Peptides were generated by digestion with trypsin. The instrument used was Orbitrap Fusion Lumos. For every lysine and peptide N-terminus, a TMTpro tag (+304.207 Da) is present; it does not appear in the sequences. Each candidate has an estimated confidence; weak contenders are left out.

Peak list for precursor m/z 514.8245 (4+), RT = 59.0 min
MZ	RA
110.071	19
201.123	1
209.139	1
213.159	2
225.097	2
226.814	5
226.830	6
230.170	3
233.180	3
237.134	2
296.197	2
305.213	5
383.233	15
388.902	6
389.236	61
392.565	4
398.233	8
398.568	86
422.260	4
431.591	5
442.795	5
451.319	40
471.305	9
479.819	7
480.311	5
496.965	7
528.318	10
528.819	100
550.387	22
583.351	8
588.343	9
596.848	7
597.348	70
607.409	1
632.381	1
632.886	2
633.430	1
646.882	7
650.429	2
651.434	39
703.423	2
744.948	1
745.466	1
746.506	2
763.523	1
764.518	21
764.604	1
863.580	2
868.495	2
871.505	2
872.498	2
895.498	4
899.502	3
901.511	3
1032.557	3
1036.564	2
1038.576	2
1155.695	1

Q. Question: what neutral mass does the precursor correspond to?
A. The m/z less the proton mass (1.00728), all multiplied by 4, is 2055.269 Da.

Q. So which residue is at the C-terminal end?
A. K, that is, lysine.

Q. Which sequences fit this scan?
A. FKGN[Deamidated]HVLTVK
Confidence in the match: 0.98

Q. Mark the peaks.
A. 451.32 [y1]; 550.39 [y2]; 651.43 [y3]; 764.52 [y4]; 863.58 [y5]; 442.80 [b2(2+)]; 471.31 [b3(2+)]; 528.82 [b4(2+)]; 597.35 [b5(2+)]; 398.57 [b5(3+)]; 646.88 [b6(2+)]; 431.59 [b6(3+)]; 703.42 [b7(2+)]; 633.43 [y3-H2O]; 746.51 [y4-H2O]; 588.34 [b5-H2O(2+)]; 744.95 [b8-H2O(2+)]; 201.12 [int(TV)]; 209.14 [int(HV-CO)]; 213.16 [int(VL)]; 237.13 [int(HV)]; 110.07 [immonium H]; 305.21 [intact tag]

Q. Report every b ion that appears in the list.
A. b2, b3, b4, b5, b6 and b7.

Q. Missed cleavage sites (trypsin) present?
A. 1 altogether: after K2.